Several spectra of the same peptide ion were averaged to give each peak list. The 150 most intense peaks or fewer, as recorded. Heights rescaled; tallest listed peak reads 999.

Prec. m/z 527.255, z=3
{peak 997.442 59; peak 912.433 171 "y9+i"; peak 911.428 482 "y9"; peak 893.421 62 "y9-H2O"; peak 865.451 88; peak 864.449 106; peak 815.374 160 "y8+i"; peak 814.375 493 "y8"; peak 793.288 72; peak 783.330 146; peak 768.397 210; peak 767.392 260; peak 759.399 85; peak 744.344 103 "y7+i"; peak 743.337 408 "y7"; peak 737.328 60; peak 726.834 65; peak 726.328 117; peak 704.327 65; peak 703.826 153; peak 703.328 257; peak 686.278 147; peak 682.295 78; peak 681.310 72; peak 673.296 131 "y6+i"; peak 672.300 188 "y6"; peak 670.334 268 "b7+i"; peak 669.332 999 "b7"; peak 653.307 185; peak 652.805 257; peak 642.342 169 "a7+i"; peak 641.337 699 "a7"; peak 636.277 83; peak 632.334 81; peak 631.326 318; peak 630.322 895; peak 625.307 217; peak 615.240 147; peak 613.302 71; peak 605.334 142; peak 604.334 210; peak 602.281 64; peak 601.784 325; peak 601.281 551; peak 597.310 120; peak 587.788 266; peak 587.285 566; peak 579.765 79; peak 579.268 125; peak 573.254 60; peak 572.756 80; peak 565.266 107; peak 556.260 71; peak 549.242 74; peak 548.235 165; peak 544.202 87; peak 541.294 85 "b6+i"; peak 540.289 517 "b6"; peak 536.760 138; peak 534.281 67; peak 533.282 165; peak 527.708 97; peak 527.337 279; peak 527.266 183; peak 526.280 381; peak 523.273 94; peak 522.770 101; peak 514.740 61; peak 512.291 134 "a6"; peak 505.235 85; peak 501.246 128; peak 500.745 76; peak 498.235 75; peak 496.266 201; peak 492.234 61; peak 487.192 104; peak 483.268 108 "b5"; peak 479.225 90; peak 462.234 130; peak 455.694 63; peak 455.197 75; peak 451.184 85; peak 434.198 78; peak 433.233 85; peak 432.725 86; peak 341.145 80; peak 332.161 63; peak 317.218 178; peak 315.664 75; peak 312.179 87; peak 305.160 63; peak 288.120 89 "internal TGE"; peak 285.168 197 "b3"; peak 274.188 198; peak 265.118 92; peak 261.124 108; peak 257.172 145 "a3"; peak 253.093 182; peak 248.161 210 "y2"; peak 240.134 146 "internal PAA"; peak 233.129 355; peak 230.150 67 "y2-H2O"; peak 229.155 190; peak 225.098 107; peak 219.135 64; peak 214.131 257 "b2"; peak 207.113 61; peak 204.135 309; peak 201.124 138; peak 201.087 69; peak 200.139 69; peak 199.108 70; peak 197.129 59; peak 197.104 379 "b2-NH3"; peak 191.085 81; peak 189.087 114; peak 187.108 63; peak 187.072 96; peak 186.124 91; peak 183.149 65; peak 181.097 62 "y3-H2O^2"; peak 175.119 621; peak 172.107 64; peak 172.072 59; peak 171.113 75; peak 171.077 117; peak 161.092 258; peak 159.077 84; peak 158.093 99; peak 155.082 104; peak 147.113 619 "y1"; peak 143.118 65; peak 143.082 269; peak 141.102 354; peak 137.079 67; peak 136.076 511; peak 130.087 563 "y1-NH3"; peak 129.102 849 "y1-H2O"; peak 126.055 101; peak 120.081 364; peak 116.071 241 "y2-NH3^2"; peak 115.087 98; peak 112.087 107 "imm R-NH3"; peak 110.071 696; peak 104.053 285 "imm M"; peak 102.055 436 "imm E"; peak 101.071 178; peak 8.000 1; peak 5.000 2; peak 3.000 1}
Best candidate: GRAPTGEPAAAAEMTK with a sodium ion in place of a proton (+21.982 Da); the site is not settled
Confidence: high, 99%
Next best: none in contention

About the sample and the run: The sample analysed here came from Escherichia coli. The experiment used HCD for fragmentation.